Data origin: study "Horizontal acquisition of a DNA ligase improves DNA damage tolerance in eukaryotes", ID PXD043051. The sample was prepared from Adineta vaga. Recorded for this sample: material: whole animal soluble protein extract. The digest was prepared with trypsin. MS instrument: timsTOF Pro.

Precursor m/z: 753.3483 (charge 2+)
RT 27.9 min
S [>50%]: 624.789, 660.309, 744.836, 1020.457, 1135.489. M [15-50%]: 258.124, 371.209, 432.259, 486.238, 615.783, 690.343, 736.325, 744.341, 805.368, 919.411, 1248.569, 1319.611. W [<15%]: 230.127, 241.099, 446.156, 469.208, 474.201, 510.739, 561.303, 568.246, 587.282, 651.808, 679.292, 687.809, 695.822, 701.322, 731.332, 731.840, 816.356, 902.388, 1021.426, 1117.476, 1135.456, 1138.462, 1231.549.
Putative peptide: WALDTNDEEREK
How sure: confident, 99%
Formula: C63H96N18O25; Calculated mass: 1504.6794 Da; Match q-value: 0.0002; From protein: Tr-type G domain-containing protein (XAT740_LOCUS38802, A0A815S133); Protein positions: 212-223; Measured neutral mass: 1504.682 Da; Order not shown by the fragments: E11-K12
Marked peaks: 230.127 (a2); 258.124 (b2); 371.209 (b3); 432.259 (y3); 446.156 (DTND internal); 486.238 (b4); 510.739 (y8^2); 561.303 (y4); 568.246 (y9^2); 587.282 (b5); 615.783 (b10^2); 624.789 (y10^2); 660.309 (y11^2); 690.343 (y5); 701.322 (b6); 744.341 (precursor-H2O^2); 744.836 (precursor-NH3^2); 805.368 (y6); 816.356 (b7); 902.388 (y7-NH3); 919.411 (y7); 1020.457 (y8); 1117.476 (y9-H2O); 1135.489 (y9); 1231.549 (y10-NH3); 1248.569 (y10); 1319.611 (y11)